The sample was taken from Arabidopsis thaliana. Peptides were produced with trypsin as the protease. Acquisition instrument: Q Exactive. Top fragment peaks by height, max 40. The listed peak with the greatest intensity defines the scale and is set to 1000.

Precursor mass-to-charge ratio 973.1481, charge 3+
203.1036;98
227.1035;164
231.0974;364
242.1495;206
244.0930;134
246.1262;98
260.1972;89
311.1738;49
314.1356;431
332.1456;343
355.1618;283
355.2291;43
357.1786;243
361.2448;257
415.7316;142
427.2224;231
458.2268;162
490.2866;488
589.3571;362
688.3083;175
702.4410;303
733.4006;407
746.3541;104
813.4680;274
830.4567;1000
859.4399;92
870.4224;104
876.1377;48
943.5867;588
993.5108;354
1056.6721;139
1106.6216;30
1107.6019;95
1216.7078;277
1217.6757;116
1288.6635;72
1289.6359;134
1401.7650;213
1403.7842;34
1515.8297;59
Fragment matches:
- 260.1972: y2 +LK
- 361.2448: y3 +T
- 490.2866: y4 +E
- 589.3571: y5 +V
- 702.4410: y6 +L
- 943.5867: y8 +LQ
- 1056.6721: y9 +I
- 1216.7078: y10 +C(cam)
- 1401.7650: y13 +GGA
- 1515.8297: y14 +N
- 231.0974: b2 +TE
- 332.1456: b3 +T
- 688.3083: b6 +IQD
- 813.4680: y7-NH3
- 314.1356: b3-H2O
- 427.2224: b4-H2O
- 870.4224: b8-H2O
- 203.1036: a2
- 227.1035: int PE
- 242.1495: int IQ
- 244.0930: int QD
- 355.1618: int PEQ
- 357.1786: int IQD
- 458.2268: int TIQD
Peptide matches:
#1 TETIQDLSPEQC(cam)NGGAC(cam)ILQLVETLK, probability 99%
Chemical formula: C122H205N33O45S2; Precursor error: +0.5 ppm; Bond coverage: 13 of 25; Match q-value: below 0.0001; Neutral mass: 2916.422 Da